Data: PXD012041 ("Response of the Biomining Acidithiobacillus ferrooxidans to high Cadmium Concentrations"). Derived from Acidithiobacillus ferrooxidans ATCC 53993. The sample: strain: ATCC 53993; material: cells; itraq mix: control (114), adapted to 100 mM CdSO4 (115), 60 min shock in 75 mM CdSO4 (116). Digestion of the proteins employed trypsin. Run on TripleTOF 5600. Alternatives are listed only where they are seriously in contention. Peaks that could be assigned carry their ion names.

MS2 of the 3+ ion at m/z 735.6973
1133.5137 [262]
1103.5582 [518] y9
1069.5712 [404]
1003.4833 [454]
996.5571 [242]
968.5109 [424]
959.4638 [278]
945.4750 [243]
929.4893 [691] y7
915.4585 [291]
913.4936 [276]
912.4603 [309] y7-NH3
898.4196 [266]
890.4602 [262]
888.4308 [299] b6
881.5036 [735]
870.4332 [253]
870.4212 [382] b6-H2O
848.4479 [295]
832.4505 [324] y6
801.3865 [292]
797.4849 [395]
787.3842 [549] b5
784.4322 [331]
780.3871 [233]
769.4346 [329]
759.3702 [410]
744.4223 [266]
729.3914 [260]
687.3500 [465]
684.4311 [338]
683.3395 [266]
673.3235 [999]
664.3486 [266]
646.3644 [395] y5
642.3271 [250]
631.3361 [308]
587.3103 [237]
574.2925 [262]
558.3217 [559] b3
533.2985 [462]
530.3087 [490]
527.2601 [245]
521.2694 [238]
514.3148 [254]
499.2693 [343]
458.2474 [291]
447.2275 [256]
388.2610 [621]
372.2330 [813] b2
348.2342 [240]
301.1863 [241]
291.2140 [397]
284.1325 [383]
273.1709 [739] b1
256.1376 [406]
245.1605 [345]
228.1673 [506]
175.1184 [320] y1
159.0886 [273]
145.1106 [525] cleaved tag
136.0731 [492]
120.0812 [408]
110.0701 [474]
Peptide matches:
- (itraq4)-QVWDNTDVSSPWLNLMR (confidence 99%)
Calculated monoisotopic mass: 2204.0806 Da
Error: -4.8 ppm
Share of listed intensity explained: 26%
Organism: Acidithiobacillus ferrooxidans
Order taken from the database: D4-N5, D7-V8, L13-M16